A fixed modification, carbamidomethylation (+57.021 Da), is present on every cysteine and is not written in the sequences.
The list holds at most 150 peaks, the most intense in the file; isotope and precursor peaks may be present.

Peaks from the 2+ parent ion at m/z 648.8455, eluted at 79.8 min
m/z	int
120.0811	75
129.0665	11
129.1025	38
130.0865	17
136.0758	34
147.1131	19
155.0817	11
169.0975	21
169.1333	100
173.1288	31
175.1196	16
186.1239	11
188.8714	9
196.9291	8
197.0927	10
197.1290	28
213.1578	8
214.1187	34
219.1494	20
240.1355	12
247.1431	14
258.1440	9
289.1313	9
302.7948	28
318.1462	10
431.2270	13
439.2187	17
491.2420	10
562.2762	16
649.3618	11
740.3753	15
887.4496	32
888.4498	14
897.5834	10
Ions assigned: 147.1131 y1+, 439.2187 y3+, 740.3753 y6+, 887.4496 y7+, 214.1187 b2+, 129.1025 y1-H2O+, 130.0865 y1-NH3+, 258.1440 y2-H2O+, 197.0927 b2-NH3+, 186.1239 a2+, 431.2270 int. PVFS, 120.0811 Imm-F, 136.0758 Imm-Y, 888.4498 y7+ isotope
Proposed sequence: VNPVFSTLYEK, 0.99
Modifications: none
Theoretical neutral mass: 1295.6762 Da
Precursor mass error: +0.2 ppm
Backbone bonds with an ion: 5 of 10
Species: Proteus mirabilis
Precursor neutral mass: 1295.676 Da
Order not fixed by the main ion series: V1-N2, P3-V4, S6-L8, Y9-E10

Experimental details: The study covers Candida albicans and Proteus mirabilis HI4320. Sample details: strain: HI4320; medium: KBM cell culture medium; treatment: none (unconditioned medium); time: 5 h. Enzymatic digestion was performed using trypsin. Spectra were acquired on Q Exactive HF.